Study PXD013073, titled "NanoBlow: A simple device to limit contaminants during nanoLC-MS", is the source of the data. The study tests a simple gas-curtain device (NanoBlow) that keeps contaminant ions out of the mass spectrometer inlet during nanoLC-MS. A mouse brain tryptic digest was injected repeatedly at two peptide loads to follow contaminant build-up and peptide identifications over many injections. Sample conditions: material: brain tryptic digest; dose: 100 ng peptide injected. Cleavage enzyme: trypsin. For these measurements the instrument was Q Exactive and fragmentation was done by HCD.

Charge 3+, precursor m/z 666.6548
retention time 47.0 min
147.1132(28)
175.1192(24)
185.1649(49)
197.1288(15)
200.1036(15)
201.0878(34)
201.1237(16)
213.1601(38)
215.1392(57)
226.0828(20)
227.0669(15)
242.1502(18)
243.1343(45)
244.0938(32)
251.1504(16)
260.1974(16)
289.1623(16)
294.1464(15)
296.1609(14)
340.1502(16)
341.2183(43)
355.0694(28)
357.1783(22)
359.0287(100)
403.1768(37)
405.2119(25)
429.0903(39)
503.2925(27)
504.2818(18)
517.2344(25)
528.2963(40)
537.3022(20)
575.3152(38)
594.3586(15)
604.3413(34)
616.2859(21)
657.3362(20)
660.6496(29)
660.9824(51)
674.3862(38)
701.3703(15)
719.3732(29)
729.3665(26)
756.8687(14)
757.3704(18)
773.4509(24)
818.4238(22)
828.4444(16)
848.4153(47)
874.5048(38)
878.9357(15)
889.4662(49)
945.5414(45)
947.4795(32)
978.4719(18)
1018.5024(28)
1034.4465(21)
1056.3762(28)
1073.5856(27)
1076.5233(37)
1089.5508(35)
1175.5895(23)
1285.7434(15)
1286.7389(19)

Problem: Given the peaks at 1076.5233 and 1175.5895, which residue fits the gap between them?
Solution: The gap amounts to 99.0662; the matching residue is valine (V) at residue mass 99.0684.

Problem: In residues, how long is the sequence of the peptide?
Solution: The peptide has 17 residues.

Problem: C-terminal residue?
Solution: R, that is, arginine.

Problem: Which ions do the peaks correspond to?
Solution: 175.1192 = y1 +R, 289.1623 = y2 +N, 503.2925 = y4 +TL, 604.3413 = y5 +T, 719.3732 = y6 +D, 848.4153 = y7 +E, 947.4795 = y8 +V, 1076.5233 = y9 +E, 1175.5895 = y10 +V, 756.8687 = y13^2 +AEH, 244.0938 = b2 +QD, 357.1783 = b3 +L, 226.0828 = b2-18, 227.0669 = b2-17, 340.1502 = b3-17, 403.1768 = b7-18^2, 1034.4465 = b9-17, 517.2344 = b9-18^2, 660.6496 = parent-18^3, 660.9824 = parent-17^3, 757.3704 = y13^2+i

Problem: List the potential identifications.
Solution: QDLEAEHVEVEDTTLNR
Reliability: very strong
Could also be: none found
Likely also present: ELAEAQDDSILK (2+, m/z 666.34): 147.1132 = y1, 243.1343 = b2, 260.1974 = y2, 818.4238 = y7, 889.4662 = y8, 1018.5024 = y9, 1089.5508 = y10